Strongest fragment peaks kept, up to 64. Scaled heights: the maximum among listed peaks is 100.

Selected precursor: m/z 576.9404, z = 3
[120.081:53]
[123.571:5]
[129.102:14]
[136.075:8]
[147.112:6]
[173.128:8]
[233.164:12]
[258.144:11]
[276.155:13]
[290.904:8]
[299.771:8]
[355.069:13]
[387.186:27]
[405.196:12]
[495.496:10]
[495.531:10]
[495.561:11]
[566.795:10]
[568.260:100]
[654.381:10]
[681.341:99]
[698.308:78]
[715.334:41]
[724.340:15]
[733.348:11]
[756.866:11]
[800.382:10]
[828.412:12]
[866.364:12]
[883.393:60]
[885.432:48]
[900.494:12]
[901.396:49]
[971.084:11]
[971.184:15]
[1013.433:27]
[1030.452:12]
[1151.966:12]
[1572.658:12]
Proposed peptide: ESIRDDQGFLYEEK, 0.99
Monoisotopic mass: 1727.8002 Da
Precursor error: -0.5 ppm
Share of listed intensity explained: 70%
Backbone bonds with an ion: 9 of 13
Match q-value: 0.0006
Protein match: Kinase, CAMK CAMKL (SS50377_11173, V6LV92)
Residues: 357-370
Taxon: Spironucleus salmonicida
Residues the ladder does not order: I3-Q7
Peak annotations:
mz,ion
147.11,y1
276.16,y2
405.20,y3
568.26,y4
681.34,y5
828.41,y6
885.43,y7
756.87,y12++
800.38,y13++
901.40,b8
129.10,y1-H2O
258.14,y2-H2O
387.19,y3-H2O
698.31,b6-H2O
883.39,b8-H2O
1030.45,b9-H2O
120.08,F immonium
136.08,Y immonium

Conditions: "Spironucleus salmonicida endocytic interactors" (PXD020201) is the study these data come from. Source organism: Spironucleus salmonicida. Sample details: extract: native anti-HA co-immunoprecipitation eluate. Proteolysis: trypsin. The instrument was Orbitrap Fusion Lumos.